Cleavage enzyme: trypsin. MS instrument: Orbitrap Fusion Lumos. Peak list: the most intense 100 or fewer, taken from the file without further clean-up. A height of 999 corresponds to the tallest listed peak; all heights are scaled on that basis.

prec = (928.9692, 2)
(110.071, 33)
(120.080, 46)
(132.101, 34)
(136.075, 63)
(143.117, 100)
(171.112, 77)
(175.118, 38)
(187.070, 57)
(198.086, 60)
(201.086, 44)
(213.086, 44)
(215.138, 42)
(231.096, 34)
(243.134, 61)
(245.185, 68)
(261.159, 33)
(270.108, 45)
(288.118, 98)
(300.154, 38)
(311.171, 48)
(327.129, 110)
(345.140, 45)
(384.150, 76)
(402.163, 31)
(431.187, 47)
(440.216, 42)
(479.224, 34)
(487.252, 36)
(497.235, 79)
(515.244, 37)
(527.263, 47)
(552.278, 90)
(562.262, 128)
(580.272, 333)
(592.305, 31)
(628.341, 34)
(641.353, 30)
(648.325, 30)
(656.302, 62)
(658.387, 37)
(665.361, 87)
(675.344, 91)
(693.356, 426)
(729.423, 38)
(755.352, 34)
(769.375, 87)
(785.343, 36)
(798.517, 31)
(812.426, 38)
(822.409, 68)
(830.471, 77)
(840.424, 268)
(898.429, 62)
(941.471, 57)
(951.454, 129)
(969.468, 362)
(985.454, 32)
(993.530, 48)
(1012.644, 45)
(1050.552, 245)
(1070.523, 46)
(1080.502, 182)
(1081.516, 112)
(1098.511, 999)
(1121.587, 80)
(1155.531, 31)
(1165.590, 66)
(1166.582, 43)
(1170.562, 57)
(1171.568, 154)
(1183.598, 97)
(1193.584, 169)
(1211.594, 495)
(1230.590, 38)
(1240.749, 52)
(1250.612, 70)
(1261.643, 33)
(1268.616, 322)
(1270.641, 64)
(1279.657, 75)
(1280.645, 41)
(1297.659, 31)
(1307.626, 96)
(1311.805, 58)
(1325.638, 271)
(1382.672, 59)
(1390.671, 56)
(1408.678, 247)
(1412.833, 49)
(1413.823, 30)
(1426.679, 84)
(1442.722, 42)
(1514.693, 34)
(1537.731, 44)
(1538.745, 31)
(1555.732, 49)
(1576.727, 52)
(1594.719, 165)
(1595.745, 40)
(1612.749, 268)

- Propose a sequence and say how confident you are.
  EAIEHIFEELGGTEGLL
Confidence in the match: near certain

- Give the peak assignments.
  110.071 -> imm. H, 120.080 -> imm. F, 132.101 -> y1, 143.117 -> int(LG-CO), 171.112 -> int(LG), 187.070 -> int(EG), 201.086 -> b2, 213.086 -> int(TE-H2O), 215.138 -> int(IE-CO), 231.096 -> int(TE), 243.134 -> int(IE), 245.185 -> y2, 261.159 -> int(IF), 270.108 -> int(GTE-H2O), 288.118 -> int(GTE), 300.154 -> int(ELG), 345.140 -> int(GGTE), 527.263 -> int(EHIF), 552.278 -> a5, 562.262 -> b5-H2O, 580.272 -> b5, 665.361 -> a6, 675.344 -> b6-H2O, 693.356 -> b6, 812.426 -> a7, 822.409 -> b7-H2O, 840.424 -> b7, 941.471 -> a8, 951.454 -> b8-H2O, 969.468 -> b8, 1080.502 -> b9-H2O, 1098.511 -> b9, 1183.598 -> a10, 1193.584 -> b10-H2O, 1211.594 -> b10, 1250.612 -> b11-H2O, 1268.616 -> b11, 1307.626 -> b12-H2O, 1325.638 -> b12, 1408.678 -> b13-H2O, 1426.679 -> b13, 1555.732 -> b14, 1612.749 -> b15

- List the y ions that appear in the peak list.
  y1 and y2.

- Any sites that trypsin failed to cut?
  Missed cleavages: none.